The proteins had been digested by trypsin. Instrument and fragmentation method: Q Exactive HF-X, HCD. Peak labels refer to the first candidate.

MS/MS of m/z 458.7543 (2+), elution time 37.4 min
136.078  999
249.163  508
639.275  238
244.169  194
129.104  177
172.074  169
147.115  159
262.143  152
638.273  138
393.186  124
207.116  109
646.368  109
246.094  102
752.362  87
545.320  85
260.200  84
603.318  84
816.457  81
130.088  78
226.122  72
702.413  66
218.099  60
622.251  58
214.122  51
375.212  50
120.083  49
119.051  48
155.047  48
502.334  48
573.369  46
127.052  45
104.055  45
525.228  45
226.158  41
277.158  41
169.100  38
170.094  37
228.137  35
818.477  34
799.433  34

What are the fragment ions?
y1+ +K 147.115
y2+ +P 244.169
y3+ +M 375.212
y5+ +GI 545.320
y6+ +T 646.368
b2+ +GN 172.074
y1-H2O+ 129.104
y1-NH3+ 130.088
y2-H2O+ 226.158
b2-NH3+ 155.047
Imm-M 104.055

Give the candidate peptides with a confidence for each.
GNVTGIMPK
Posterior probability: 90%
Likely interfering peptide: VNEALEIK (2+, m/z 458.27): b2+ 214.122, y2+ 260.200, y4+ 502.334, y5+ 573.369, y6+ 702.413, y7+ 816.457